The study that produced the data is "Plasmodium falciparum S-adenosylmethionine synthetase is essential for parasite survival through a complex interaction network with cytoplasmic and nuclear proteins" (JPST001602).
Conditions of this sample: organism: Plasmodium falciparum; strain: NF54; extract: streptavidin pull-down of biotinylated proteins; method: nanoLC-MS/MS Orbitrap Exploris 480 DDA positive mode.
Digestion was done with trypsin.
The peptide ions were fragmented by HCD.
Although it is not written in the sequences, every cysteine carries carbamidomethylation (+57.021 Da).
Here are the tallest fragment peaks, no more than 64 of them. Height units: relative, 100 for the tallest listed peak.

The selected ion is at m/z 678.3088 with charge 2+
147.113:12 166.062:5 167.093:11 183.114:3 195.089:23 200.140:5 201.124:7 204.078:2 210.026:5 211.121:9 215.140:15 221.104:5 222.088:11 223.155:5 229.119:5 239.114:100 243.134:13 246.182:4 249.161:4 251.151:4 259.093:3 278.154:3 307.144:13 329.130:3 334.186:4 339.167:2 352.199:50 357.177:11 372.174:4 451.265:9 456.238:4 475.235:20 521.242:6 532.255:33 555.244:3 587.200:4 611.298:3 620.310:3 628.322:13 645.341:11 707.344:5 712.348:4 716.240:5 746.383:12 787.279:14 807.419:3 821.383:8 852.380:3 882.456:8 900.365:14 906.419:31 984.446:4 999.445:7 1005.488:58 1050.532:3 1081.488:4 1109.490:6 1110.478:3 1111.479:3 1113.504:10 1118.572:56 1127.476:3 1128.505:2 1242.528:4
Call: IEEYNSVNEMK [very likely, 90%]
Mods: none
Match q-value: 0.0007
Annotated peaks:
147.113	y1
278.154	y2
521.242	y4
620.310	y5
707.344	y6
821.383	y7
984.446	y8
1113.504	y9
1242.528	y10
243.134	b2
372.174	b3
215.140	a2
Probable second peptide in the scan: THIVCTLGPACK, 2+, precursor 678.84. Ions: b2 239.114, y2 307.144, b3 352.199, b4 451.265, y4 475.235, y5 532.255, b5 611.298, y6 645.341, b6 712.348, y7 746.383, b8 882.456, y8 906.419, y9 1005.488, y10 1118.572